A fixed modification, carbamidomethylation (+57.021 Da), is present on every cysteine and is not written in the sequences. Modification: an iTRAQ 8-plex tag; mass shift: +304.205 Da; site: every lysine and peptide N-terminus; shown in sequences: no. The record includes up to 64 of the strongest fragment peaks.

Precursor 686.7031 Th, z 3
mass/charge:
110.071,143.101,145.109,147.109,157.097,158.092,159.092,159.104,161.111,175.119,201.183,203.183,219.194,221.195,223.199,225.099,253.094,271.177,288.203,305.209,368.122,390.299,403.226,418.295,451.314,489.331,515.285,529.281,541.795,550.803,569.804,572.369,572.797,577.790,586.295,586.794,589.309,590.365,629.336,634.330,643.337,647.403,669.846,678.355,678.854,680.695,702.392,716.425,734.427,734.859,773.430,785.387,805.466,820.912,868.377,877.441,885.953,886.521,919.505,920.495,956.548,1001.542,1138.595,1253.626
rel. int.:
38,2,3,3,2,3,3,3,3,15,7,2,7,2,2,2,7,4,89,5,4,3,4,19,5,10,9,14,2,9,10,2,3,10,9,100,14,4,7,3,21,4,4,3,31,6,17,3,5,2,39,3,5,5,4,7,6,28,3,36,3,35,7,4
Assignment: LATGSADHDIAIWDLR, near certain, 99%
Theoretical neutral mass: 2057.0849 Da
Precursor error: +1.3 ppm
Explained intensity: 85%
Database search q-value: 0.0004
From protein: Chromatin assembly factor subunit c (NURF-55, B7FR44)
Protein positions: 328-343
Taxon: Phaeodactylum tricornutum
Neutral mass: 2057.087 Da
Residues the ladder does not order: none
Fragment assignments: imm H (110.07) | y1-17 (158.09) | imm W (159.09) | y1 (175.12) | int. DH-28 (225.10) | int. DH (253.09) | y2-17 (271.18) | y2 (288.20) | int. DHD (368.12) | a1 (390.30) | y3 (403.23) | b1 (418.30) | b2 (489.33) | b8^2 (529.28) | y9^2 (569.80) | b3-18 (572.37) | b9-18^2 (577.79) | b9^2 (586.79) | y4 (589.31) | b10-18^2 (634.33) | b10^2 (643.34) | b4 (647.40) | b11-18^2 (669.85) | b11^2 (678.85) | precursor-18^3 (680.70) | y5 (702.39) | b5-18 (716.43) | b5 (734.43) | y13^2 (734.86) | y6 (773.43) | y14^2 (785.39) | b6 (805.47) | y15^2 (820.91) | b14^2 (885.95) | y7 (886.52) | b7 (920.50) | y8 (1001.54) | y9 (1138.60) | y10 (1253.63)

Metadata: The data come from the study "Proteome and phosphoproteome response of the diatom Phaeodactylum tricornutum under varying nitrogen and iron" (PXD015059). The sample comes from Phaeodactylum tricornutum. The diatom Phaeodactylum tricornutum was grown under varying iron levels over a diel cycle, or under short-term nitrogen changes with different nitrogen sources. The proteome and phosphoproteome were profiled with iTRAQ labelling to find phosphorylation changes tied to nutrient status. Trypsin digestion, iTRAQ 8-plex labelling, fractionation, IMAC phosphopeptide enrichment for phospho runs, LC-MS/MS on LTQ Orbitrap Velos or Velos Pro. Experimental condition: material: cells. Proteolysis: trypsin. The instrument in this experiment was LTQ Orbitrap Velos.